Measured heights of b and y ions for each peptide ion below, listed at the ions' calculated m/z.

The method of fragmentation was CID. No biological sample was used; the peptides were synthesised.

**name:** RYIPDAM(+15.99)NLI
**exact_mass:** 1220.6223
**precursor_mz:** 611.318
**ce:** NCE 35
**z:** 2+
m/z | 相対強度 | 帰属
:-: | :-: | :-:
545.771 | 999 | b9^2+
433.256 | 467 | b3
789.381 | 396 | y7
489.229 | 118 | b8^2+
977.451 | 79 | b8
863.408 | 34 | b7
245.186 | 31 | y2
1090.535 | 25 | b9
506.264 | 23 | y4
716.373 | 19 | b6
645.336 | 19 | b5
577.301 | 17 | y5
530.309 | 12 | b4
432.208 | 11 | b7^2+
359.229 | 11 | y3
320.172 | 9 | b2
902.465 | 7 | y8
323.171 | 2 | b5^2+
692.328 | 2 | y6
1065.529 | 1 | y9

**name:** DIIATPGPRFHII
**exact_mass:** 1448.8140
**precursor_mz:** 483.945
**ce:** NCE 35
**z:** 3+
m/z | 相対強度 | 帰属
:-: | :-: | :-:
611.340 | 999 | b6
611.359 | 999 | y11^2+
554.817 | 353 | y10^2+
229.118 | 192 | b2
519.298 | 99 | y9^2+
342.202 | 60 | b3
603.325 | 48 | b11^2+
468.774 | 34 | y8^2+
413.239 | 18 | b4
343.211 | 12 | y5^2+
659.867 | 6 | b12^2+
514.287 | 6 | b5
245.186 | 3 | y2
936.541 | 2 | y8
461.261 | 2 | b9^2+
420.248 | 2 | y7^2+
668.361 | 1 | b7
382.245 | 1 | y3
391.737 | 1 | y6^2+
529.313 | 1 | y4
782.467 | 1 | y6
839.489 | 1 | y7
685.414 | 1 | y5
765.414 | 1 | b8
1037.589 | 1 | y9
265.160 | 1 | y4^2+

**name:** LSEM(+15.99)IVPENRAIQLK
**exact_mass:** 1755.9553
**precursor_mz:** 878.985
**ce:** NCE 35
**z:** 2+
m/z | 相対強度 | 帰属
:-: | :-: | :-:
1068.616 | 999 | y9
1167.684 | 192 | y10
842.521 | 101 | y7
1369.714 | 100 | b12
689.354 | 95 | b6
714.406 | 88 | y12^2+
477.201 | 60 | b4
805.932 | 59 | b14^2+
749.390 | 58 | b13^2+
1427.804 | 56 | y12
590.285 | 55 | b5
572.377 | 52 | y5
1280.769 | 49 | y11
1497.773 | 48 | b13
822.443 | 47 | y14^2+
388.255 | 25 | y3
728.478 | 24 | y6
1610.857 | 22 | b14
584.346 | 21 | y10^2+
593.300 | 18 | b10^2+
501.340 | 18 | y4
971.563 | 17 | y8
534.812 | 16 | y9^2+
1256.630 | 16 | b11
786.407 | 15 | b7
1185.593 | 15 | b10
685.361 | 15 | b12^2+
260.197 | 12 | y2
486.285 | 7 | y8^2+
330.166 | 7 | b3
915.449 | 7 | b8
1029.492 | 4 | b9
1556.846 | 2 | y13

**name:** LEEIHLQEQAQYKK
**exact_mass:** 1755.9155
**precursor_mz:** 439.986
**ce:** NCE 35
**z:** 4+
m/z | 相対強度 | 帰属
:-: | :-: | :-:
505.604 | 999 | y12^3+
462.589 | 301 | y11^3+
243.134 | 275 | b2
637.367 | 216 | y5
568.309 | 159 | y9^2+
424.895 | 93 | y10^3+
693.380 | 74 | y11^2+
379.208 | 62 | y9^3+
560.785 | 62 | b9^2+
383.216 | 51 | y6^2+
372.177 | 46 | b3
566.330 | 45 | y4
432.235 | 43 | b7^2+
537.611 | 40 | b13^3+
147.113 | 35 | y1
622.320 | 35 | b5
311.663 | 34 | b5^2+
511.767 | 29 | y8^2+
319.187 | 24 | y5^2+
275.208 | 21 | y2
496.756 | 20 | b8^2+
596.304 | 20 | b10^2+
368.205 | 16 | b6^2+
447.738 | 14 | y7^2+
660.333 | 14 | b11^2+
765.425 | 10 | y6
485.261 | 9 | b4
863.462 | 8 | b7
741.865 | 8 | b12^2+
757.902 | 5 | y12^2+
341.514 | 4 | y8^3+
735.404 | 4 | b6
219.639 | 4 | y3^2+
283.668 | 4 | y4^2+
298.828 | 3 | y7^3+
894.468 | 2 | y7
213.127 | 2 | y5^3+
189.448 | 2 | y4^3+
1022.527 | 1 | y8
1135.611 | 1 | y9
1319.659 | 1 | b11
992.505 | 1 | b8

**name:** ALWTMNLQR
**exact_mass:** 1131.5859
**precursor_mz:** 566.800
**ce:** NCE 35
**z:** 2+
m/z | 相対強度 | 帰属
:-: | :-: | :-:
474.740 | 999 | y7^2+
762.393 | 495 | y6
530.305 | 348 | y4
661.345 | 280 | y5
948.472 | 266 | y7
303.178 | 190 | y2
472.255 | 184 | b4
371.208 | 173 | b3
531.282 | 156 | y8^2+
603.296 | 119 | b5
958.482 | 105 | b8
416.262 | 95 | y3
830.423 | 95 | b7
175.119 | 81 | y1
185.128 | 62 | b2
717.339 | 47 | b6
331.176 | 5 | y5^2+
1061.556 | 1 | y8

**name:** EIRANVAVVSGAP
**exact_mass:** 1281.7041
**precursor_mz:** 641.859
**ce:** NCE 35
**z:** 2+
m/z | 相対強度 | 帰属
:-: | :-: | :-:
584.315 | 999 | b5
584.328 | 999 | b12^2+
1167.648 | 142 | b12
548.809 | 112 | b11^2+
952.557 | 104 | b9
853.489 | 61 | b8
476.782 | 45 | b9^2+
520.298 | 24 | b10^2+
1039.589 | 24 | b10
430.230 | 21 | y5
331.161 | 17 | y4
1096.611 | 15 | b11
600.335 | 14 | y7
683.383 | 13 | b6
520.796 | 12 | y11^2+
1040.585 | 12 | y11
754.421 | 11 | b7
529.298 | 11 | y6
427.248 | 10 | b8^2+
187.108 | 10 | y2
470.272 | 9 | b4
577.338 | 9 | y12^2+
813.446 | 5 | y9
244.129 | 5 | y3
884.484 | 4 | y10
399.235 | 3 | b3
699.404 | 2 | y8
342.195 | 2 | b6^2+
243.134 | 1 | b2
1153.669 | 1 | y12

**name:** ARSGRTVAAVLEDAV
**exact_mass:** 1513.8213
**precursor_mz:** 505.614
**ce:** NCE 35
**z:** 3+
m/z | 相対強度 | 帰属
:-: | :-: | :-:
699.378 | 999 | b14^2+
663.860 | 340 | b13^2+
606.346 | 196 | b12^2+
541.825 | 158 | b11^2+
485.283 | 128 | b10^2+
546.277 | 22 | y5
528.300 | 21 | b5
304.150 | 20 | y3
433.193 | 18 | y4
435.749 | 15 | b9^2+
189.123 | 13 | y2
600.833 | 8 | y12^2+
400.230 | 4 | b8^2+
364.712 | 3 | b7^2+
629.348 | 3 | b6
372.199 | 3 | b4
228.146 | 2 | b2
572.322 | 2 | y11^2+
728.416 | 2 | b7
716.383 | 1 | y7
722.399 | 1 | y14^2+
787.420 | 1 | y8
315.178 | 1 | b3
158.092 | 1 | b3^2+
987.536 | 1 | y10
870.490 | 1 | b9
1211.686 | 1 | b12
886.488 | 1 | y9

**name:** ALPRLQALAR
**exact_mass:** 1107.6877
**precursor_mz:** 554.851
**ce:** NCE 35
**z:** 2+
m/z | 相対強度 | 帰属
:-: | :-: | :-:
934.583 | 999 | b9
462.791 | 939 | y8^2+
671.420 | 709 | y6
750.462 | 424 | b7
863.546 | 413 | b8
175.119 | 337 | y1
679.425 | 273 | b6
438.282 | 217 | b4
430.277 | 183 | y4
185.128 | 94 | b2
558.336 | 88 | y5
519.333 | 77 | y9^2+
359.240 | 74 | y3
246.156 | 64 | y2
375.735 | 61 | b7^2+
432.277 | 55 | b8^2+
924.574 | 32 | y8
467.795 | 30 | b9^2+
414.264 | 26 | y7^2+
340.216 | 14 | b6^2+
827.521 | 7 | y7
336.214 | 6 | y6^2+
276.187 | 2 | b5^2+

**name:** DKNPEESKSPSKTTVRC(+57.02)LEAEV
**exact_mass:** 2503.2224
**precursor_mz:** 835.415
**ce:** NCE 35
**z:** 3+
m/z | 相対強度 | 帰属
:-: | :-: | :-:
1074.036 | 999 | y19^2+
1131.057 | 456 | y20^2+
1015.469 | 204 | b9
1094.039 | 179 | b19^2+
1194.079 | 139 | b21^2+
1029.518 | 115 | b18^2+
720.323 | 86 | y6
745.388 | 72 | y13^2+
358.172 | 70 | b3
1076.541 | 58 | y9
972.976 | 54 | b17^2+
1177.588 | 48 | y10
788.904 | 46 | y14^2+
928.437 | 46 | b8
960.988 | 46 | y17^2+
876.424 | 40 | y7
896.467 | 40 | y16^2+
800.342 | 40 | b7
713.310 | 39 | b6
892.961 | 35 | b16^2+
696.861 | 33 | y12^2+
664.328 | 33 | b12^2+
1195.105 | 32 | y21^2+
975.493 | 32 | y8
814.910 | 31 | b15^2+
765.376 | 25 | b14^2+
653.345 | 18 | y11^2+
244.129 | 17 | b2
584.267 | 16 | b5
1025.510 | 16 | y18^2+
1489.768 | 13 | y13
600.281 | 12 | b11^2+
560.293 | 10 | y5
447.209 | 10 | y4
1199.554 | 10 | b11
455.225 | 9 | b4
1576.800 | 9 | y14
318.166 | 8 | y3
1327.649 | 8 | b12
1112.522 | 8 | b10
247.129 | 6 | y2
357.159 | 5 | b6^2+
1305.683 | 5 | y11
589.298 | 5 | y10^2+
1392.715 | 4 | y12
508.238 | 4 | b9^2+
1428.697 | 3 | b13
488.250 | 2 | y8^2+

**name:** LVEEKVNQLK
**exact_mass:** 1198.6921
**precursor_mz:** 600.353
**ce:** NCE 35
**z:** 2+
m/z | 相対強度 | 帰属
:-: | :-: | :-:
987.547 | 999 | y8
858.504 | 649 | y7
494.277 | 582 | y8^2+
543.811 | 561 | y9^2+
729.462 | 539 | y6
502.298 | 493 | y4
213.160 | 261 | b2
698.408 | 223 | b6
1053.594 | 222 | b9
471.245 | 198 | b4
342.202 | 189 | b3
940.510 | 170 | b8
260.197 | 104 | y2
429.756 | 96 | y7^2+
812.451 | 67 | b7
388.255 | 64 | y3
365.235 | 53 | y6^2+
470.759 | 41 | b8^2+
1086.615 | 23 | y9
527.301 | 21 | b9^2+
406.729 | 3 | b7^2+
349.708 | 2 | b6^2+
300.174 | 1 | b5^2+

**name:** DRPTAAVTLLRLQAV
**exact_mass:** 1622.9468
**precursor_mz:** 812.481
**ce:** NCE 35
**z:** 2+
m/z | 相対強度 | 帰属
:-: | :-: | :-:
754.967 | 999 | y14^2+
1352.826 | 125 | y13
753.941 | 84 | b14^2+
597.851 | 29 | b11^2+
913.583 | 27 | y8
699.451 | 24 | y6
1012.651 | 23 | y9
718.423 | 23 | b13^2+
1083.688 | 22 | y10
272.135 | 17 | b2
1154.726 | 17 | y11
711.378 | 16 | b7
925.510 | 16 | b9
586.367 | 15 | y5
654.393 | 15 | b12^2+
1038.594 | 14 | b10
612.310 | 10 | b6
541.273 | 6 | b5
519.801 | 5 | b10^2+
628.390 | 4 | y12^2+
506.829 | 4 | y9^2+
542.348 | 3 | y10^2+
470.236 | 3 | b4
1255.773 | 3 | y12
1194.695 | 2 | b11
457.295 | 2 | y8^2+
356.193 | 2 | b7^2+
463.259 | 2 | b9^2+
406.717 | 2 | b8^2+
406.771 | 2 | y7^2+
369.188 | 1 | b3
1307.779 | 1 | b12
430.266 | 1 | y4

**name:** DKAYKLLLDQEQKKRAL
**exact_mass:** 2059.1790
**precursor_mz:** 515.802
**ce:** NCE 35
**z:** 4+
m/z | 相対強度 | 帰属
:-: | :-: | :-:
606.325 | 999 | b5
606.360 | 999 | y15^3+
487.335 | 634 | y4
614.854 | 539 | y10^2+
615.430 | 539 | y5
558.312 | 258 | y9^2+
671.396 | 215 | y11^2+
727.938 | 190 | y12^2+
582.681 | 183 | y14^3+
485.628 | 145 | y12^3+
478.230 | 144 | b4
500.799 | 133 | y8^2+
482.593 | 111 | b12^3+
447.933 | 51 | y11^3+
372.248 | 50 | y6^2+
372.544 | 50 | y9^3+
359.240 | 46 | y3
719.409 | 44 | b6
436.769 | 42 | y7^2+
360.208 | 41 | b6^2+
643.702 | 38 | b16^3+
528.326 | 37 | y13^3+
416.750 | 37 | b7^2+
410.238 | 37 | y10^3+
791.986 | 32 | y13^2+
244.129 | 32 | b2
244.171 | 32 | y4^2+
530.805 | 31 | b9^2+
473.292 | 26 | b8^2+
594.835 | 24 | b10^2+
620.023 | 23 | b15^3+
315.166 | 20 | b3
832.493 | 14 | b7
308.219 | 13 | y5^2+
787.433 | 11 | b13^2+
723.385 | 11 | b12^2+
567.989 | 10 | b14^3+
315.864 | 9 | b8^3+
203.139 | 8 | y2
743.489 | 8 | y6
354.206 | 6 | b9^3+
180.124 | 5 | y3^2+
334.201 | 5 | y8^3+
873.517 | 4 | y14^2+
396.892 | 4 | b10^3+
278.169 | 3 | b7^3+
1317.705 | 3 | b11
945.577 | 2 | b8
525.291 | 2 | b13^3+
872.531 | 2 | y7
929.531 | 2 | b15^2+
1115.617 | 2 | y9
291.515 | 1 | y7^3+
1060.604 | 1 | b9
973.083 | 1 | y16^2+